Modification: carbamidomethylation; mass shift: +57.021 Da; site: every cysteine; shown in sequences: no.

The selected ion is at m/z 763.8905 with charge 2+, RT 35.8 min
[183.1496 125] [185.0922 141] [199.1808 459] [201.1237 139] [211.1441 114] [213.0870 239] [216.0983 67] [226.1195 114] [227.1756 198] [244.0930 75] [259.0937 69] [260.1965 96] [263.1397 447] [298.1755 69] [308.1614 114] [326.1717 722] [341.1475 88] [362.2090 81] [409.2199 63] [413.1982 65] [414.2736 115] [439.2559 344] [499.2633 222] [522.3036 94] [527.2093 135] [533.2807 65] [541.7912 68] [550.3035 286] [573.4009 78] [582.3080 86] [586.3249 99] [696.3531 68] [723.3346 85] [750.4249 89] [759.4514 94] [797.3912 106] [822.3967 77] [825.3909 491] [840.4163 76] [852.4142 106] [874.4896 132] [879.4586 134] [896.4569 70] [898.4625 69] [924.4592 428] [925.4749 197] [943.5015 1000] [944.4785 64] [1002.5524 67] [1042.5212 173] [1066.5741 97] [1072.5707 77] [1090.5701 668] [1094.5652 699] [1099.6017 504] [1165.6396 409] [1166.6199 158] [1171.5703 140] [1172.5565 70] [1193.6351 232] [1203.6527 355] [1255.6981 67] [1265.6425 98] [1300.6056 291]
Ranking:
  LIEEYEEVLFSR (0.90)
Calculated monoisotopic mass: 1525.7664 Da | Mass error: +0.0 ppm | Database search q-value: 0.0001 | Precursor neutral mass: 1525.766 Da | Residues whose order the peaks leave open: E6-V8, S11-R12
Peak labels: 409.22 -> y3; 522.30 -> y4; 879.46 -> y7; 1042.52 -> y8; 1171.57 -> y9; 1300.61 -> y10; 227.18 -> b2; 1265.64 -> b10; 199.18 -> a2

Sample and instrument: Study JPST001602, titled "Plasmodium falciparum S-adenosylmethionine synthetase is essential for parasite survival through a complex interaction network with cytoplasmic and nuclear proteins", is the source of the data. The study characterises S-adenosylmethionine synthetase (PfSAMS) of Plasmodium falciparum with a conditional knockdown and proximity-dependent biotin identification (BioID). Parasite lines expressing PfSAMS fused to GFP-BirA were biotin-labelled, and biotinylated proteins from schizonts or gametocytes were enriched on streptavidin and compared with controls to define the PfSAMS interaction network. The sample: organism: Plasmodium falciparum; strain: NF54; extract: streptavidin pull-down of biotinylated proteins; method: nanoLC-MS/MS Orbitrap Exploris 480 DDA positive mode. Proteins were cut into peptides with trypsin. Peptides were fragmented with HCD.